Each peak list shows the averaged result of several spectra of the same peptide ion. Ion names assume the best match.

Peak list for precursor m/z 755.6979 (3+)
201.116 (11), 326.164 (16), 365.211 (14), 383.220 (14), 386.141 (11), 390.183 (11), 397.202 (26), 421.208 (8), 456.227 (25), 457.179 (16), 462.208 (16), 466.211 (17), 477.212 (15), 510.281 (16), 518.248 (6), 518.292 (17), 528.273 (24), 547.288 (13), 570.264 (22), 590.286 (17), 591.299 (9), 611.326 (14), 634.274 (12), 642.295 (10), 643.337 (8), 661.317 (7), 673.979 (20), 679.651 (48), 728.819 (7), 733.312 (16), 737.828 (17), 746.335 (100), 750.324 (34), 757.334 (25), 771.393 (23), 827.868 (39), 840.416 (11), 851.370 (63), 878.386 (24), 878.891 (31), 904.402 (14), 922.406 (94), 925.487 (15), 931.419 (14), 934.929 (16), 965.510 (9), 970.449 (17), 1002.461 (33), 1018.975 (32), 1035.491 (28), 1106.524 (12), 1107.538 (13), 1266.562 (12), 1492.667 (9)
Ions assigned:
- internal-LS, 201.116
- b3, 326.164
- internal-PAIT, 383.220
- internal-PQC(+57.02), 386.141
- y3, 390.183
- b4, 397.202
- internal-PQC(+57.02)A, 457.179
- y4, 477.212
- b5, 510.281
- y9²⁺, 518.248
- internal-PQC(+57.02)AI, 570.264
- b6, 611.326
- internal-PAITYP, 643.337
- y18³⁺, 679.651
- y13-NH3²⁺, 737.828
- y13²⁺, 746.335
- y6, 750.324
- y14²⁺, 827.868
- y7, 851.370
- y15²⁺, 878.386
- y15²⁺ iso1, 878.891
- y8-H2O, 904.402
- y8, 922.406
- y16²⁺, 934.929
- y17²⁺, 970.449
- y18²⁺, 1018.975
- y9, 1035.491
- y10, 1106.524
- y10 iso1, 1107.538
- y11, 1266.562
Best match: DLPAITYPQC(+57.02)AIATC(+57.02)LSHPH (99%)
Mods: carbamidomethylation on C10 and carbamidomethylation on C15
Elemental formula: C99H153N27O30S2
Bond coverage: 14 of 19

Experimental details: The sample was prepared from Zea mays. The technique used to fragment the peptides was CID.